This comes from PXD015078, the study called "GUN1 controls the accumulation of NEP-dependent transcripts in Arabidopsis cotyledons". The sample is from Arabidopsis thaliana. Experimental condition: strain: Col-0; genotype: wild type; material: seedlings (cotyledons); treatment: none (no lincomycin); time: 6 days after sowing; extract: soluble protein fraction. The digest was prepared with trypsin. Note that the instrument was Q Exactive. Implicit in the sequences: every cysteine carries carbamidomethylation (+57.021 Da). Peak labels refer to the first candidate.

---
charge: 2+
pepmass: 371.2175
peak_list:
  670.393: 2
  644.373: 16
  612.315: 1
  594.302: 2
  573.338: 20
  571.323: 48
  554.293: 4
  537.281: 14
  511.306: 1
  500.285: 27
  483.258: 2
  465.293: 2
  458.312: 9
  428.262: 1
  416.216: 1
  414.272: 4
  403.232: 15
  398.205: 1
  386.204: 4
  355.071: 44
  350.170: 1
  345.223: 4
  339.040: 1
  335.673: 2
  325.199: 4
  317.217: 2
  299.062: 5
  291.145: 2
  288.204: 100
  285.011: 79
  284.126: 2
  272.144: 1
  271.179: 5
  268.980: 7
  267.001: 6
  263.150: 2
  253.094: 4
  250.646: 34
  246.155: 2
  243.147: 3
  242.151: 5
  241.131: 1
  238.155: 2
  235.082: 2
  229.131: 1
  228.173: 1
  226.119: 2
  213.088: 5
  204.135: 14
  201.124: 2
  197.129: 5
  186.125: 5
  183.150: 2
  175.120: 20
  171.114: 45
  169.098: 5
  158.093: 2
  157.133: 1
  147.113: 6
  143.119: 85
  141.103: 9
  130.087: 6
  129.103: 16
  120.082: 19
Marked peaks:
y1	175.120
y2	288.204
y3	403.232
y4	500.285
y4²⁺	250.646
y5	571.323
y6	670.393
b2	171.114
b3	242.151
y1-NH3	158.093
y2-NH3	271.179
y3-NH3	386.204
y4-NH3	483.258
y5-NH3	554.293
a2	143.119
int(AP-CO)	141.103
int(AP)	169.098
int(PD)	213.088
int(APD)	284.126
Rank 1: AVAPDLR (confident)
Chemical formula: C32H56N10O10; Explained intensity: 56%; Neutral mass: 740.420 Da; Order taken from the database: none